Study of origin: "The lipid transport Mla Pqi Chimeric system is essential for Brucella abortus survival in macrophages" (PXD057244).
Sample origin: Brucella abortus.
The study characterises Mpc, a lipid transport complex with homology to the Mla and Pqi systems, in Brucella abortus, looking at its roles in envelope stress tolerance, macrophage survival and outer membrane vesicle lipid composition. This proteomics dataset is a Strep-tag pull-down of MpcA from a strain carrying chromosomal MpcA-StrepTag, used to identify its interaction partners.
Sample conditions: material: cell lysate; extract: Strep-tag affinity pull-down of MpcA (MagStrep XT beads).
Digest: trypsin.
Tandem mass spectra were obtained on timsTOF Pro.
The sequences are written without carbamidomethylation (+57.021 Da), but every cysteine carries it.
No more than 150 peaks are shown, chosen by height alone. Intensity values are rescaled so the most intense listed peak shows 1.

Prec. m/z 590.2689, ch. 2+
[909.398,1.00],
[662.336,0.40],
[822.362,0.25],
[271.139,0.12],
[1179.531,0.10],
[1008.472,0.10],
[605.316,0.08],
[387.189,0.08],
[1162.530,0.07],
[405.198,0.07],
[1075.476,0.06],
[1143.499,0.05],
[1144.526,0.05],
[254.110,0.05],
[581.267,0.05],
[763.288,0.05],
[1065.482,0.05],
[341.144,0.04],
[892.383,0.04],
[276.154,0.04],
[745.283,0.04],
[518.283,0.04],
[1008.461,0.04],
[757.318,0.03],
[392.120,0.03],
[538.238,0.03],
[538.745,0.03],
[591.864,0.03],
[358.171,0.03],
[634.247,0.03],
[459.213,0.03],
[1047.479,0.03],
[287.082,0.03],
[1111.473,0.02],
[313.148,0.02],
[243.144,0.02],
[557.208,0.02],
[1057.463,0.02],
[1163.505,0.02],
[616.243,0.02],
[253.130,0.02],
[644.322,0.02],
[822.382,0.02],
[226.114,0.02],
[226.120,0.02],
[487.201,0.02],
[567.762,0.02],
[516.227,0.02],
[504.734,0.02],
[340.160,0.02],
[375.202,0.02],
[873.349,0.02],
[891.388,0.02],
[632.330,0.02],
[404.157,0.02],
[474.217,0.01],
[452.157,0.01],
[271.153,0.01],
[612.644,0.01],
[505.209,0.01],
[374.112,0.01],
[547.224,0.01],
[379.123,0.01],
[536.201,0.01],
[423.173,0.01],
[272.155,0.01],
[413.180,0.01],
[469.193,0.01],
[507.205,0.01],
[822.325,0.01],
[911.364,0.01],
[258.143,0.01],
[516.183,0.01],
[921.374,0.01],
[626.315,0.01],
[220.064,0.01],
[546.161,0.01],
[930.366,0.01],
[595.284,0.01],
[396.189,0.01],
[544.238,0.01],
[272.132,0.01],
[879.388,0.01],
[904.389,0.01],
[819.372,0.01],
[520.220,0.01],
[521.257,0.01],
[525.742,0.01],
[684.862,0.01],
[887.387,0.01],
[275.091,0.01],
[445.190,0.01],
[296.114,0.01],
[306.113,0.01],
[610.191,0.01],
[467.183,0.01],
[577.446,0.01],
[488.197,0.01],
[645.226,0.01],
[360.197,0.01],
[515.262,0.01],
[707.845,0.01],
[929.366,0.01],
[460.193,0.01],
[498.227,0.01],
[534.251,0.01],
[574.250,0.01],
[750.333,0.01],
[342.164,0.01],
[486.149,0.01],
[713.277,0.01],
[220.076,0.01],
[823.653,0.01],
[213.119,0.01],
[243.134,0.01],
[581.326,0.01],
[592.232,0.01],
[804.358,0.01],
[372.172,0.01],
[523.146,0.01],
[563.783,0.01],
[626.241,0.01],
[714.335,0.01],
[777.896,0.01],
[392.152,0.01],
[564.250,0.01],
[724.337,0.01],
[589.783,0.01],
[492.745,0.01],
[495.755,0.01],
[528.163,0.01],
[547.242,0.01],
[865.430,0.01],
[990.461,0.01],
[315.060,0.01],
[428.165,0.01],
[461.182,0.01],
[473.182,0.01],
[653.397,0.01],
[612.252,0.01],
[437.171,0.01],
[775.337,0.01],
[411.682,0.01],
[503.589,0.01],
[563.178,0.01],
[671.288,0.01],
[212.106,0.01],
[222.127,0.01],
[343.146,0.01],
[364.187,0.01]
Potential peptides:
  NGVSCGSIEEK [99%]
PTMs: only the fixed ones | Molecular formula: C46H78N14O20S | Theoretical neutral mass: 1178.5238 Da | Precursor error: -0.4 ppm | Intensity explained: 64% | Bond coverage: 9 of 10 | Protein's organism: Brucella abortus | Precursor neutral mass: 1178.523 Da
Assignments: 243.134: int(IE), 243.144: a3, 253.130: b3-H2O, 254.110: b3-NH3, 258.143: y2-H2O, 271.139: b3, 276.154: y2, 340.160: b4-H2O, 341.144: b4-NH3, 358.171: b4, 387.189: y3-H2O, 392.120: int(SCGS), 404.157: int(GVSC), 405.198: y3, 411.682: y7(2+), 504.734: y9(2+), 518.283: y4, 557.208: b6-H2O, 581.267: parent-H2O(2+), 605.316: y5, 644.322: y6-H2O, 645.226: b7-NH3, 662.336: y6, 757.318: b8-H2O, 775.337: b8, 804.358: y7-H2O, 822.362: y7, 891.388: y8-H2O, 892.383: y8-NH3, 904.389: b9, 909.398: y8, 990.461: y9-H2O, 1008.472: y9, 1047.479: y10-H2O, 1065.482: y10, 1179.531: parent